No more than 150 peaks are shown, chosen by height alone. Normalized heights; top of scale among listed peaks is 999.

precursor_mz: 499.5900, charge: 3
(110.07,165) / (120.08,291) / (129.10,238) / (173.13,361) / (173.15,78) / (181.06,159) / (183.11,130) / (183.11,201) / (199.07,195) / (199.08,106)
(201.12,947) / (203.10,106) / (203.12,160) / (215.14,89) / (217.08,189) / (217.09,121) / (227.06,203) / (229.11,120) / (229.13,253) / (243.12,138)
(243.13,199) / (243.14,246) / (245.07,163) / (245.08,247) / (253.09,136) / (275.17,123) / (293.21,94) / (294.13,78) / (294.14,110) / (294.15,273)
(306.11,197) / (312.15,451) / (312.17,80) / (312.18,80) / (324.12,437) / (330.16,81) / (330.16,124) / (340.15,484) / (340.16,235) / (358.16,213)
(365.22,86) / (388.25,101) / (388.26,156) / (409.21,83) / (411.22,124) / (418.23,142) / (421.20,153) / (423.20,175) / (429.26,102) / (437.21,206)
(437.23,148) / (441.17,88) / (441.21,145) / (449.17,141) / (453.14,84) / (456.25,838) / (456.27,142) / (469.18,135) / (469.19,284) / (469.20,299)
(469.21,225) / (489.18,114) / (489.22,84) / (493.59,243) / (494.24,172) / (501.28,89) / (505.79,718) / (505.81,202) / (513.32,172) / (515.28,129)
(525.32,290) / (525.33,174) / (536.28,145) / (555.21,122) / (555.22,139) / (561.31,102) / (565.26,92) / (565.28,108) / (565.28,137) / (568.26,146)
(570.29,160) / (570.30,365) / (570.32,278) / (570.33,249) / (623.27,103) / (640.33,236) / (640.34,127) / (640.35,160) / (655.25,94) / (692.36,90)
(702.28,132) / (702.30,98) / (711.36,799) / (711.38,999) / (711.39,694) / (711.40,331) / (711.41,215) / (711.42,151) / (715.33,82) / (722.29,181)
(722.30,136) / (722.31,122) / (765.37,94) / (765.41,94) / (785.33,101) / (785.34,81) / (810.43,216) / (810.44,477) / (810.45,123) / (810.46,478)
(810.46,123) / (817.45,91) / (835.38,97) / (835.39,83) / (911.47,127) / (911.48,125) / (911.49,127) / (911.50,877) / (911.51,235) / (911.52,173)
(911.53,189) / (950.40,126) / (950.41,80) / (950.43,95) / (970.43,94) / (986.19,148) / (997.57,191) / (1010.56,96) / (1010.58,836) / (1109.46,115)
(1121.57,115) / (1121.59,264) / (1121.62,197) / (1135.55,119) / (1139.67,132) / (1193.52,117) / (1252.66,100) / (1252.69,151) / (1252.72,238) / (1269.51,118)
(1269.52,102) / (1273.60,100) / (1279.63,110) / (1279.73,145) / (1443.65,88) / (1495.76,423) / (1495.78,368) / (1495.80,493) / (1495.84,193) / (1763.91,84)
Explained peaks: 275.17 = y(2); 388.26 = y(3); 525.32 = y(4); 640.34 = y(5); 711.38 = y(6); 810.45 = y(7); 911.49 = y(8); 456.25 = y(8)²⁺; 1010.58 = y(9); 505.79 = y(9)²⁺; 570.30 = y(10)²⁺; 1252.69 = y(11); 418.23 = y(11)³⁺; 245.08 = b(2); 358.16 = b(3); 129.10 = y(1)-H2O; 312.15 = y(5)-NH3²⁺; 1121.59 = y(10)-H2O; 561.31 = y(10)-H2O²⁺; 227.06 = b(2)-H2O; 340.15 = b(3)-H2O; 469.20 = b(4)-H2O; 568.26 = b(5)-H2O; 217.09 = a(2); 330.16 = a(3); 493.59 = prec-H2O³⁺; 423.20 = internal VADH; 437.21 = internal ADHI; 494.24 = internal DHIQ; 110.07 = immonium H
Call: EDLEVTVADHIQK (prob. 0.99)
Calculated monoisotopic mass: 1495.7518 Da
Bonds covered: 10 of 12
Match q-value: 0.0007
Protein match: Coatomer subunit gamma-1 (COPG1, Q9Y678)
Location: 754-766
Taxon: Homo sapiens

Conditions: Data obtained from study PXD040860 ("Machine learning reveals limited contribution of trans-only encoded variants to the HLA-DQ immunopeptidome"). The biological material was derived from Homo sapiens. Sample details: run type: fraction series; strain: IHW09060; material: HLA-homozygous B lymphoblastoid cells; medium: RPMI with 15% fetal bovine serum and sodium pyruvate; extract: HLA-DQ-bound peptides (SPVL3 antibody affinity eluate); fraction: RP-HPLC fraction 21. The peptides went into the measurement without being digested by a protease. The mass spectrometer used for acquisition was TripleTOF 5600.